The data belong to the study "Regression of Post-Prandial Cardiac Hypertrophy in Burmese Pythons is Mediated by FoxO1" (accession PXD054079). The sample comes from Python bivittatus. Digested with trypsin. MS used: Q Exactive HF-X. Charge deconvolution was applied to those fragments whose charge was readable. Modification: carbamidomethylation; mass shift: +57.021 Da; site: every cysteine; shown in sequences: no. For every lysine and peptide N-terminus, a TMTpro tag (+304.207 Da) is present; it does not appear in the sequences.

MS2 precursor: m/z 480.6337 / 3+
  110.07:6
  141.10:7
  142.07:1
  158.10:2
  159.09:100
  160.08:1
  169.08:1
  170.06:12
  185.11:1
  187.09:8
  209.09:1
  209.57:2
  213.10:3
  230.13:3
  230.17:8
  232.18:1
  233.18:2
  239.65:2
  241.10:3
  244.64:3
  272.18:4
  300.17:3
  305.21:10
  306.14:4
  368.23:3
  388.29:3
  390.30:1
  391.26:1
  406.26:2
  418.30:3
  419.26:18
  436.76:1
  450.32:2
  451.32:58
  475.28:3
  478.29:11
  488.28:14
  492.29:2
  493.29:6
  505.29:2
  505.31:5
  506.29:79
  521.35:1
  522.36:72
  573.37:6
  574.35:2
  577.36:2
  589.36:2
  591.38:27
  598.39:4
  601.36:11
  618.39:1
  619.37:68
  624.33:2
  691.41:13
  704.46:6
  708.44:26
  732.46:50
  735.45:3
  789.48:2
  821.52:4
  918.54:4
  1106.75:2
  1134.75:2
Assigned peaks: y1 451.32, y2 522.36, y3 708.44, y4 821.52, b1 419.26, b2 506.29, b3 619.37, b4 732.46, b5 918.54, y3-NH3 691.41, b2-H2O 488.28, b3-H2O 601.36, a1 391.26, a2 478.29, a3 591.38, a4 704.46, LW-CO internal 272.18, LW internal 300.17, immonium W 159.09, tag ion 305.21
Likeliest peptide: NSILWAK (confidence 0.99)
Mods: only the fixed ones
Molecular formula: C55[13C]14H112N12[15N]4O16
Calculated monoisotopic mass: 1438.8793 Da
Precursor error: -0.0 ppm
Backbone bonds with an ion: 6 of 6
From protein: Titin (TTN, A0A9F5I8Y1)
Taxon: Python bivittatus
Neutral mass: 1438.879 Da